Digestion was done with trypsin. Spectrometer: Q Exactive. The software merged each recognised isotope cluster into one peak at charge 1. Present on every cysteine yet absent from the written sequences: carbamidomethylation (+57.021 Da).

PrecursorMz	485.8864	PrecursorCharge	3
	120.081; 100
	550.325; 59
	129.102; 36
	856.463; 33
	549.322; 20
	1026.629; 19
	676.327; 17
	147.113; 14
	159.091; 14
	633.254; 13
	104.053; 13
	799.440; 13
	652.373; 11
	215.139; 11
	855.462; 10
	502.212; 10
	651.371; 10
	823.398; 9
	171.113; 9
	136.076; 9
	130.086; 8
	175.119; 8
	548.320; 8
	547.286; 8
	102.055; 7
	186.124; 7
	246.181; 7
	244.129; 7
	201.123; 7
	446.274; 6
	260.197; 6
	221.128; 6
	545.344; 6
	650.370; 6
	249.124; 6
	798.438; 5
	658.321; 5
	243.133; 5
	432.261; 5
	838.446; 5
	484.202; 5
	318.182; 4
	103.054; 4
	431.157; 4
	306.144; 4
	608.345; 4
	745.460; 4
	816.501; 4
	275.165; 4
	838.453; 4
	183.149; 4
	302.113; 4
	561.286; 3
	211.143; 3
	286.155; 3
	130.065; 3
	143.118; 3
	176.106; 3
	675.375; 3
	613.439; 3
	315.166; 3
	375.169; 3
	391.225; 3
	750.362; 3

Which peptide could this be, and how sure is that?
KDEEMFEDWVK
Probability: 99%

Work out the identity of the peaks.
147.113 y1
246.181 y2
432.261 y3
547.286 y4
676.327 y5
823.398 y6
244.129 b2
502.212 b4
633.254 b5
129.102 y1-H2O
130.086 y1-NH3
658.321 y5-H2O
484.202 b4-H2O
431.157 int. EDW
102.055 Imm-E
104.053 Imm-M
120.081 Imm-F
159.091 Imm-W